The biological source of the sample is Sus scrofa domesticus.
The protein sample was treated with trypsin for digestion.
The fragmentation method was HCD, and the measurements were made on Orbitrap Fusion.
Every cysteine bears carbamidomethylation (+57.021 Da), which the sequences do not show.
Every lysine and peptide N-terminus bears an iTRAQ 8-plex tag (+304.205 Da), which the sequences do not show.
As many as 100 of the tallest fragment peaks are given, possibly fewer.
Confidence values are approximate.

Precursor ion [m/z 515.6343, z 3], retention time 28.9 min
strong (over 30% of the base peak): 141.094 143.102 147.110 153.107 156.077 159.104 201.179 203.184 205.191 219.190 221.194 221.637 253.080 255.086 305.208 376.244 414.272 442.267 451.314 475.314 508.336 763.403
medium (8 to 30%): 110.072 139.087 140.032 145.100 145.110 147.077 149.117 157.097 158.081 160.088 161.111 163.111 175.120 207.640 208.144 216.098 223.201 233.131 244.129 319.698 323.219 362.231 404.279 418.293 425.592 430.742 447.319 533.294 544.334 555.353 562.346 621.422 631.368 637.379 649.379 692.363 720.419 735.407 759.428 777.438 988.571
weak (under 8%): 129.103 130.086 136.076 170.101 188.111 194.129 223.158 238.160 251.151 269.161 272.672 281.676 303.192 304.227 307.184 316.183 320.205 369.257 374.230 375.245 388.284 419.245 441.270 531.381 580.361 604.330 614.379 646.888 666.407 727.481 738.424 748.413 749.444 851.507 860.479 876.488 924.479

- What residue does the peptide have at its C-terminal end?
  K = lysine.

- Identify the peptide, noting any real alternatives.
  AVSSQM(ox)IGK, 99%

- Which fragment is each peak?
  b1 376.24
y2 508.34
y1 451.31
b2 475.31
b5 777.44
b3 562.35
y3 621.42
b3-H2O 544.33
b4-H2O 631.37
a2 447.32
b5-H2O 759.43
b4 649.38
a5 749.44
b6 924.48

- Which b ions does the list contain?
  b1, b2, b3, b4, b5 and b6.

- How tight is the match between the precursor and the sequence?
  The error is -2.8 ppm relative to the theoretical m/z of 515.6357.